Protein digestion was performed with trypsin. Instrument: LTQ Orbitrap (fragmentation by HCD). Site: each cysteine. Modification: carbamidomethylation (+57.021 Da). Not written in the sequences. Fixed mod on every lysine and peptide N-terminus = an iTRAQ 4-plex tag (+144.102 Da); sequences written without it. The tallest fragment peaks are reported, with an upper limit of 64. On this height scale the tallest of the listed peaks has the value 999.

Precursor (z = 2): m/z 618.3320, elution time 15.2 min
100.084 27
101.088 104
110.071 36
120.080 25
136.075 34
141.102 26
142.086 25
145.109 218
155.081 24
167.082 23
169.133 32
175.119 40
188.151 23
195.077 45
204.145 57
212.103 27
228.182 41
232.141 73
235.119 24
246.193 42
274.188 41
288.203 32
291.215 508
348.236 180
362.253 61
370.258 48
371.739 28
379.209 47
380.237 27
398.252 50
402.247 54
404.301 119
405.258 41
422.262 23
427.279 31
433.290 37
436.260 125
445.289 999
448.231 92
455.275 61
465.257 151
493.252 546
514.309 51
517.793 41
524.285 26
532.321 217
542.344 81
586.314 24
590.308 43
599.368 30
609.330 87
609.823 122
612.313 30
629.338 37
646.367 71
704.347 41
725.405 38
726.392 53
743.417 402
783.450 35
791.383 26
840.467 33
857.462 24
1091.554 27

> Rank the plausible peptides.
1. SFNPNSPGK (near certain, 99%)

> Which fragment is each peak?
m/z 120.080: imm. F
m/z 145.109: intact tag
m/z 155.081: internal-PG
m/z 204.145: a1
m/z 212.103: internal-NP
m/z 232.141: b1
m/z 274.188: y1-NH3
m/z 291.215: y1
m/z 348.236: y2
m/z 379.209: b2
m/z 427.279: y3-H2O
m/z 445.289: y3
m/z 465.257: a3
m/z 493.252: b3
m/z 514.309: y4-H2O
m/z 532.321: y4
m/z 590.308: b4
m/z 609.330: p-H2O²⁺
m/z 609.823: p-NH3²⁺
m/z 629.338: y5-NH3
m/z 646.367: y5
m/z 704.347: b5
m/z 725.405: y6-H2O
m/z 726.392: y6-NH3
m/z 743.417: y6
m/z 791.383: b6
m/z 857.462: y7

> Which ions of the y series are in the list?
y1, y2, y3, y4, y5, y6 and y7.